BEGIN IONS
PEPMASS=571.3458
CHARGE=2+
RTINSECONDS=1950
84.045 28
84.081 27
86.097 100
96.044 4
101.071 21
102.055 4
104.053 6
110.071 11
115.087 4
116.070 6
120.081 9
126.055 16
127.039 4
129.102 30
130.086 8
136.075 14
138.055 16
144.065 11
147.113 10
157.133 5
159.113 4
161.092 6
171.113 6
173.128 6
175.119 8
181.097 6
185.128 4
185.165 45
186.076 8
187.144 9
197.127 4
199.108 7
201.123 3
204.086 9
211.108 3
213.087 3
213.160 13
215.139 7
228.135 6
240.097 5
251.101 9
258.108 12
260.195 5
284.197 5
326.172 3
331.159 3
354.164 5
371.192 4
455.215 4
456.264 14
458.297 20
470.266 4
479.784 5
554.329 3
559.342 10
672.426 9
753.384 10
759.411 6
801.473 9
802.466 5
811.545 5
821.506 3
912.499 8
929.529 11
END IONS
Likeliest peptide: IVQEITPTLK, probability 99%
Theoretical neutral mass: 1140.6754 Da | Explained intensity: 66% | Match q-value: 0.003 | Observed mass: 1140.677 Da | Cleavage: one end was not made by the enzyme | Order taken from the database: I1-V2, P7-T8
Explained peaks: [(147.113, "y1"), (260.195, "y2"), (458.297, "y4"), (559.342, "y5"), (672.426, "y6"), (801.473, "y7"), (929.529, "y8"), (213.160, "b2"), (470.266, "b4"), (129.102, "y1-18"), (130.086, "y1-17"), (912.499, "y8-17"), (456.264, "y8-18^2+"), (185.165, "a2"), (171.113, "internal TP-28"), (181.097, "internal TP-18"), (187.144, "internal IT-28"), (197.127, "internal IT-18"), (199.108, "internal TP"), (215.139, "internal IT"), (228.135, "internal VQ"), (240.097, "internal QE-18"), (258.108, "internal QE"), (371.192, "internal QEI"), (84.045, "imm(E-18)"), (84.081, "imm(K-17)"), (86.097, "imm(L/I)"), (101.071, "imm(Q)"), (102.055, "imm(E)")]

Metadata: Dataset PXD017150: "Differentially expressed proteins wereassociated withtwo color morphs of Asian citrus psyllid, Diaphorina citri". organism=Diaphorina citri. Enzymatic digestion was performed using trypsin. Instrument = Q Exactive.